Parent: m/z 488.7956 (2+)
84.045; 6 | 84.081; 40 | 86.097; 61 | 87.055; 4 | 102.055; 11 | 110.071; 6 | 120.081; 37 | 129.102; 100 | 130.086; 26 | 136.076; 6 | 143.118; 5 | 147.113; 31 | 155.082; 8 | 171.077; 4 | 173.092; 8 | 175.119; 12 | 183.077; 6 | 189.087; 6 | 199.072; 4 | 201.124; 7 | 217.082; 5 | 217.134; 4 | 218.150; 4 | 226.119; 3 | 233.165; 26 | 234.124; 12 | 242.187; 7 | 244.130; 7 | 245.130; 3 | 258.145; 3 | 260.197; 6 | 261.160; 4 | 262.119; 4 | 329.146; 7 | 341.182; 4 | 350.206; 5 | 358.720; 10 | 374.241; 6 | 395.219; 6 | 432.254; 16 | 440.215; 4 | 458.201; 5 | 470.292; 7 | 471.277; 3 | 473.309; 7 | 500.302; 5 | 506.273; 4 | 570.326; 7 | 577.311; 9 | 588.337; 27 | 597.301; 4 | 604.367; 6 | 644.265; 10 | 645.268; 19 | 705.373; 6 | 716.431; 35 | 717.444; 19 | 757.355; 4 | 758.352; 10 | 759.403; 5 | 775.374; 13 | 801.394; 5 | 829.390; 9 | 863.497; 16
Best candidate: IFIVNKN[Deamidated]K
Confidence in the match: tentative, 60%
Could also be: IFIVN[Deamidated]KNK, tentative, 40%
Neutral mass: 975.577 Da
Ion assignments for the leading candidate: 84.08 is immonium K-NH3, 86.10 is immonium L/I, 87.06 is immonium N, 120.08 is immonium F, 129.10 is y1-H2O, 130.09 is y1-NH3, 147.11 is y1, 233.17 is a2, 244.13 is y4-NH3++, 261.16 is b2, 350.21 is y6-NH3++, 358.72 is y6++, 374.24 is b3, 432.25 is y7++, 473.31 is b4, 570.33 is b5-NH3, 716.43 is y6, 717.44 is y6 13C, 863.50 is y7

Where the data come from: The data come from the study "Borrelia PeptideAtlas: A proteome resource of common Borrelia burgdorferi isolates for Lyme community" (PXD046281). The sample derives from Borreliella burgdorferi. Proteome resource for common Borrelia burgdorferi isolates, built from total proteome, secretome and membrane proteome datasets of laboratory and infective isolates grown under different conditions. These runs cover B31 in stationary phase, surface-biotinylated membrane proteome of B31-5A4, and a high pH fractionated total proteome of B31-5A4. Recorded for this sample: run type: fraction series; strain: B31-5A4; extract: total proteome, high pH reversed-phase fractionation; fraction: fraction 9.